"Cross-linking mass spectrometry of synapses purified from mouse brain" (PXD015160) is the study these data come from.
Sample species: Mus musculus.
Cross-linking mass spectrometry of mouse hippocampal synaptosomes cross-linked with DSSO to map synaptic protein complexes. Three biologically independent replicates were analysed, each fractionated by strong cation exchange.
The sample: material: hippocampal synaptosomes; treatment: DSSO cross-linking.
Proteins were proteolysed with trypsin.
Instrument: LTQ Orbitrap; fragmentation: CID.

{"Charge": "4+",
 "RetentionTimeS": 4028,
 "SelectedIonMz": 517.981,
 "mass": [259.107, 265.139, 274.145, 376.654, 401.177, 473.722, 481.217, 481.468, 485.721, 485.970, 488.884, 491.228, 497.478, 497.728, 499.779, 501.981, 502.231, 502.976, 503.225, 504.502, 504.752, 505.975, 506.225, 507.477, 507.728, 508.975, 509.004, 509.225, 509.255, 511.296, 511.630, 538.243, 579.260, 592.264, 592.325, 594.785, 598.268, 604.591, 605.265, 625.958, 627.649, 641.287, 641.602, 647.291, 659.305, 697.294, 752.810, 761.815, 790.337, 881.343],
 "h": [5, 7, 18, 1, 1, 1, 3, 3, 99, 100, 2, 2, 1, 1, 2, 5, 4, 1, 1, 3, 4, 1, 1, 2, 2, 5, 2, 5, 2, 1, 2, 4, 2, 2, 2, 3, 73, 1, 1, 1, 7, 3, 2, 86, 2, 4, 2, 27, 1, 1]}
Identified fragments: {"485.970": "y(15)⁴⁺ isotope", "485.721": "y(15)⁴⁺", "647.291": "y(15)³⁺", "598.268": "y(14)³⁺", "761.815": "b(12)²⁺", "274.145": "y(4)²⁺", "265.139": "y(4)-H2O²⁺", "259.107": "b(2)-H2O", "501.981": "prec-CH4SO⁴⁺", "502.231": "prec-CH4SO⁴⁺ isotope", "538.243": "y(8)²⁺", "594.785": "y(9)²⁺", "659.305": "y(10)²⁺", "641.602": "b(15)³⁺", "579.260": "y(13)³⁺", "752.810": "b(12)-H2O²⁺", "488.884": "y(11)³⁺", "473.722": "y(7)²⁺", "401.177": "internal DER", "881.343": "b(7)", "790.337": "y(12)²⁺", "605.265": "b(5)", "376.654": "b(6)²⁺"}
Candidate sequences: {"(ac)-SFGRDM(ox)ELEHFDERDK": 0.99}
Chemical formula: C87H129N25O32S
Explained intensity: 87%
Bond coverage: 11 of 15
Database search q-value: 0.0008
Protein's organism: Mus musculus
Observed mass: 2067.895 Da
Order not shown by the fragments: H10-D12, E13-D15